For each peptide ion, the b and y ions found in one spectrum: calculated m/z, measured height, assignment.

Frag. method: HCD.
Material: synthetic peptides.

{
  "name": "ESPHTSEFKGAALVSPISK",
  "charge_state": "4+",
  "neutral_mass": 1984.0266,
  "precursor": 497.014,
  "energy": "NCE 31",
  "x": [147.11, 217.08, 222.64, 234.14, 266.16, 347.23, 444.28, 531.31, 552.24, 557.97, 586.27, 619.34, 621.79, 630.38, 678.33, 771.38, 915.38],
  "ab": [23, 3, 40, 50, 24, 19, 83, 100, 4, 5, 3, 3, 11, 24, 12, 4, 9],
  "assignment": ["y1", "b2", "y4++", "y2", "y5++", "y3", "y4", "y5", "b5", "y16+++", "b11++", "y18+++", "b12++", "y6", "b13++", "b15++", "b8"]
}

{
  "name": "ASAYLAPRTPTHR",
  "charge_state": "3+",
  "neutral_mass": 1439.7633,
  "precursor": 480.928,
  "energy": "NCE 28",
  "x": [159.08, 175.12, 207.12, 230.11, 393.18, 432.74, 468.26, 524.80, 606.34, 633.83, 641.85, 685.37],
  "ab": [13, 6, 6, 1, 1, 13, 36, 69, 69, 1, 100, 42],
  "assignment": ["b2", "y1", "y3++", "b3", "b4", "y7++", "y8++", "y9++", "y10++", "b12++", "y11++", "y12++"]
}

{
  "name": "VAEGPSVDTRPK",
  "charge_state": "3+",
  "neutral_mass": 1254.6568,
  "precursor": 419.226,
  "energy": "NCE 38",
  "x": [147.11, 171.11, 244.17, 251.16, 357.18, 400.27, 450.25, 478.76, 501.31, 616.34, 715.41, 802.44, 899.49, 956.52],
  "ab": [10, 28, 19, 6, 4, 7, 16, 9, 100, 72, 32, 55, 8, 12],
  "assignment": ["y1", "b2", "y2", "y4++", "b4", "y3", "y8++", "y9++", "y4", "y5", "y6", "y7", "y8", "y9"]
}

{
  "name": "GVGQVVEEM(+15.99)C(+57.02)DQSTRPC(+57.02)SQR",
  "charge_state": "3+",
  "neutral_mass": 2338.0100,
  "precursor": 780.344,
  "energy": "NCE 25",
  "x": [157.10, 214.12, 342.18, 441.25, 496.24, 540.31, 560.27, 617.78, 647.29, 669.36, 697.80, 771.32, 835.84, 900.36, 949.89, 999.43, 1063.46, 1091.97],
  "ab": [9, 2, 13, 19, 3, 7, 7, 2, 2, 3, 5, 13, 22, 56, 100, 49, 3, 19],
  "assignment": ["b2", "b3", "b4", "b5", "y8++", "b6", "y9++", "y10++", "y5", "b7", "y11++", "y12++", "y13++", "y14++", "y15++", "y16++", "y17++", "y18++"]
}

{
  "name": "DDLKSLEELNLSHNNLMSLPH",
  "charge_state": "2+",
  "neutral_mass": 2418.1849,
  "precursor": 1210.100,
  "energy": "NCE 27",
  "x": [156.08, 253.13, 344.15, 366.21, 453.25, 472.24, 559.27, 584.29, 672.36, 697.37, 801.40, 811.41, 861.92, 918.46, 925.46, 930.44, 974.48, 983.98, 1027.50, 1038.53, 1043.53, 1062.51, 1084.04, 1095.07, 1132.56, 1149.55, 1152.59, 1157.57, 1262.63, 1270.65, 1376.67, 1489.76],
  "ab": [11, 100, 2, 9, 11, 1, 3, 8, 4, 2, 5, 3, 1, 4, 6, 4, 7, 3, 6, 4, 5, 6, 13, 25, 6, 10, 7, 3, 3, 3, 4, 2],
  "assignment": ["y1", "y2", "b3", "y3", "y4", "b4", "b5", "y5", "b6", "y6", "b7", "y7", "b15++", "b16++", "y8", "b8", "y17++", "b17++", "b18++", "y18++", "b9", "y9", "b19++", "y19++", "b20++", "y10", "y20++", "b10", "y11", "b11", "y12", "y13"]
}